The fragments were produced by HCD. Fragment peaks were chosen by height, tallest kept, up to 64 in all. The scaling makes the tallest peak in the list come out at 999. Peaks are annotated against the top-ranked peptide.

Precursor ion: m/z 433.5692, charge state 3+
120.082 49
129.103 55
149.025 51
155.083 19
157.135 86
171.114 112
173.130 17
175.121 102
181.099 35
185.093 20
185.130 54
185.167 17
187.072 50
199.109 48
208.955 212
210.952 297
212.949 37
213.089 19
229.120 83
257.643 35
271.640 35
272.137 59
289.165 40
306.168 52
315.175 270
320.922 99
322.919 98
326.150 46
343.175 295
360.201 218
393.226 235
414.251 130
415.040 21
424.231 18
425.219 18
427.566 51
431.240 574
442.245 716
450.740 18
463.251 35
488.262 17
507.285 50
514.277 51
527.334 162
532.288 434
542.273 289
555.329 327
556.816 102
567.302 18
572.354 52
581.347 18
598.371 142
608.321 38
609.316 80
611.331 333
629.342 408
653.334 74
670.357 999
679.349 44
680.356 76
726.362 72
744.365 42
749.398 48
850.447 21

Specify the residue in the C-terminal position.
Residue: arginine (R).

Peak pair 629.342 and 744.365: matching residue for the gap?
The separation is 115.023, consistent with aspartate (D) at residue mass 115.027.

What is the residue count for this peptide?
It contains 12 residues.

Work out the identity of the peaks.
175.121 = y1 +R | 289.165 = y2 +N | 360.201 = y3 +A | 431.240 = y4 +A | 532.288 = y5 +T | 629.342 = y6 +P | 315.175 = y6(2+) | 744.365 = y7 +D | 343.175 = b3 +RGE | 442.245 = b4 +V | 555.329 = b5 +L | 670.357 = b6 +D | 272.137 = y2-NH3 | 514.277 = y5-H2O | 257.643 = y5-H2O(2+) | 611.331 = y6-H2O | 306.168 = y6-H2O(2+) | 726.362 = y7-H2O | 326.150 = b3-NH3 | 424.231 = b4-H2O | 425.219 = b4-NH3 | 653.334 = b6-NH3 | 749.398 = b7-H2O | 850.447 = b8-H2O | 414.251 = a4 | 527.334 = a5 | 427.566 = parent-H2O(3+) | 171.114 = PT-CO internal | 181.099 = PT-H2O internal | 185.093 = DP-CO internal | 187.072 = GE internal | 199.109 = PT internal | 213.089 = DP internal | 229.120 = EV internal

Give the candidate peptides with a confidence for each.
RGEVLDPTAANR, 99%

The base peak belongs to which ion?
That's b6 at m/z 670.357, in other words the first 6 residues (RGEVLD), charge 1+.

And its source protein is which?
RUS family member 1 (RUSF1, Q96GQ5), residues 302 to 313.

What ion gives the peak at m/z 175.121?
The signal at m/z 175.121 is annotated y1: the last residue (R), charge 1+.